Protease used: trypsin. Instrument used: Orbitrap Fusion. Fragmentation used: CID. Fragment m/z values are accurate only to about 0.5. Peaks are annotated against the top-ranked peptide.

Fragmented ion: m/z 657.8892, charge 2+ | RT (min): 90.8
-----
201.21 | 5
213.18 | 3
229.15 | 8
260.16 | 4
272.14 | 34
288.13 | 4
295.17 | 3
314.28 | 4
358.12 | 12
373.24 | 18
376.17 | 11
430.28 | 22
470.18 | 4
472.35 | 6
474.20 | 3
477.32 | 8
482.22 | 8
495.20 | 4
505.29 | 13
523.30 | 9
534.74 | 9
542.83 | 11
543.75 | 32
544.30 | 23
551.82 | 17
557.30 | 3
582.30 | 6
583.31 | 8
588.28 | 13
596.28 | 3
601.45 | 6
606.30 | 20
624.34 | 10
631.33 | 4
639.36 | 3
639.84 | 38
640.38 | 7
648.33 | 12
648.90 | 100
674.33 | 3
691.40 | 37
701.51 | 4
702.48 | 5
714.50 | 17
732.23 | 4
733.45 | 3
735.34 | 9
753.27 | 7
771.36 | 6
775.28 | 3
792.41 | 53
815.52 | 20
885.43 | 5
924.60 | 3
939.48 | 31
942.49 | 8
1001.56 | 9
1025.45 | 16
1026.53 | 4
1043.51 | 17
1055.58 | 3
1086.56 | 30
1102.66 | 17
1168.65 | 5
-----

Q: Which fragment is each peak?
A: 260.16 [y2 +IK], 373.24 [y3 +I], 714.50 [y7], 815.52 [y8 +T], 1001.56 [y9 +W], 1102.66 [y10 +T], 551.82 [y10²⁺], 213.18 [b2 +VL], 314.28 [b3 +T], 601.45 [b5 +WT], 942.49 [b9], 1055.58 [b10 +I], 1168.65 [b11 +I], 542.83 [y10-H2O²⁺], 482.22 [b4-H2O], 583.31 [b5-H2O], 924.60 [b9-H2O], 648.90 [p-H2O²⁺]

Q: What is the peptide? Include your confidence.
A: VLTWTGNAVIIK
Conf.: 0.99

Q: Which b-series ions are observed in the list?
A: b2, b3, b5, b9, b10 and b11.